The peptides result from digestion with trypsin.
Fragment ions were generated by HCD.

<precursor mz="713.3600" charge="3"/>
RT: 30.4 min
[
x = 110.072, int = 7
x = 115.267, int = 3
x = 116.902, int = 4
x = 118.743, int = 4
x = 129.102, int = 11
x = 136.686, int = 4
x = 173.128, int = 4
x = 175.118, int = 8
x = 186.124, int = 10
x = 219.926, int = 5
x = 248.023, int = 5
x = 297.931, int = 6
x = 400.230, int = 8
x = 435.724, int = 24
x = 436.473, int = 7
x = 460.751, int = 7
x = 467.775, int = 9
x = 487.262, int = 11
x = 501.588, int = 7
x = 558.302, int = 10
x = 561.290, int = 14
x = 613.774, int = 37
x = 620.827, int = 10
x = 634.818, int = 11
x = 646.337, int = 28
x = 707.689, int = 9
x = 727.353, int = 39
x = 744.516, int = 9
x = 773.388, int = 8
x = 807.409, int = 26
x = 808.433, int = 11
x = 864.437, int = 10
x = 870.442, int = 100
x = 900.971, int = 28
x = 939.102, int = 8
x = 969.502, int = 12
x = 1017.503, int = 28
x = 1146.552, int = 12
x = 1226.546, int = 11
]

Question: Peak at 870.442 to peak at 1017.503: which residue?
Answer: They sit 147.061 apart, and that matches phenylalanine (F) (residue mass 147.068).

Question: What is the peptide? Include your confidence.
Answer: NSHGQLGLGKEFPSQASPQR (prob. 0.99)

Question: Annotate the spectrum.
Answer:
110.072  imm H
175.118  y1
186.124  int GK
400.230  y3
435.724  y8++
487.262  y4
558.302  y5
561.290  b11++
634.818  b12++
646.337  y18+++
707.689  precursor-NH3+++
773.388  y7
807.409  b8
864.437  b9
870.442  y8
1017.503  y9
1146.552  y10